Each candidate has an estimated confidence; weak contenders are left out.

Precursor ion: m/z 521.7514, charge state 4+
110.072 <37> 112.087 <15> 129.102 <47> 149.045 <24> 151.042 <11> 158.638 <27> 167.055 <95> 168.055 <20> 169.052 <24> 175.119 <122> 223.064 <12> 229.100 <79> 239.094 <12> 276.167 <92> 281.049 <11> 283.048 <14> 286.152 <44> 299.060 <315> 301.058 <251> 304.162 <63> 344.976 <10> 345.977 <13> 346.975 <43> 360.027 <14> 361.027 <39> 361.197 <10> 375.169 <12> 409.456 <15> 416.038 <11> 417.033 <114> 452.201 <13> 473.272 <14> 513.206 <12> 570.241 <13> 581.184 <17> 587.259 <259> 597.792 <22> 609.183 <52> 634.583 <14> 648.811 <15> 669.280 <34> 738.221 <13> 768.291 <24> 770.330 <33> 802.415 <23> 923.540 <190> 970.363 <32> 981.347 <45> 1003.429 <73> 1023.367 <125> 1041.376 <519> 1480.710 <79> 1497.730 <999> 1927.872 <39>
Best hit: RPMSDPSWNRRPGNEER
Chance of being right: 90%
Modified residues: none; Precursor error: -0.1 ppm; Share of listed intensity explained: 39%; Bonds covered: 5 of 16; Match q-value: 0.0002; Source protein: GTPase-activating protein and VPS9 domain-containing protein 1 (GAPVD1, Q14C86); Protein positions: 911-927; Protein's organism: Homo sapiens; Neutral mass: 2082.976 Da
Explained peaks:
110.072 <37> [unknown] 112.087 <15> [imm. R-NH3] 129.102 <47> [unknown] 149.045 <24> [unknown] 151.042 <11> [unknown] 158.638 <27> [unknown] 167.055 <95> [unknown] 168.055 <20> [unknown] 169.052 <24> [unknown] 175.119 <122> [y1] 223.064 <12> [unknown] 229.100 <79> [unknown] 239.094 <12> [unknown] 276.167 <92> [unknown] 281.049 <11> [unknown] 283.048 <14> [unknown] 286.152 <44> [y2-H2O] 299.060 <315> [unknown] 301.058 <251> [unknown] 304.162 <63> [y2] 344.976 <10> [unknown] 345.977 <13> [unknown] 346.975 <43> [unknown] 360.027 <14> [unknown] 361.027 <39> [unknown] 361.197 <10> [unknown] 375.169 <12> [unknown] 409.456 <15> [unknown] 416.038 <11> [unknown] 417.033 <114> [unknown] 452.201 <13> [unknown] 473.272 <14> [unknown] 513.206 <12> [unknown] 570.241 <13> [b5-NH3] 581.184 <17> [unknown] 587.259 <259> [b5] 597.792 <22> [unknown] 609.183 <52> [unknown] 634.583 <14> [unknown] 648.811 <15> [y10-NH3++] 669.280 <34> [unknown] 738.221 <13> [unknown] 768.291 <24> [unknown] 770.330 <33> [unknown] 802.415 <23> [unknown] 923.540 <190> [unknown] 970.363 <32> [unknown] 981.347 <45> [unknown] 1003.429 <73> [unknown] 1023.367 <125> [unknown] 1041.376 <519> [unknown] 1480.710 <79> [b12] 1497.730 <999> [y12] 1927.872 <39> [y16]

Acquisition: Sample: Homo sapiens. Recorded for this sample: strain: HCT116; material: cells; treatment: DSP crosslinking; extract: immunoprecipitation, on-bead tryptic digest. Proteolysis: trypsin. Measured on Q Exactive Plus. The software merged each recognised isotope cluster into one peak at charge 1.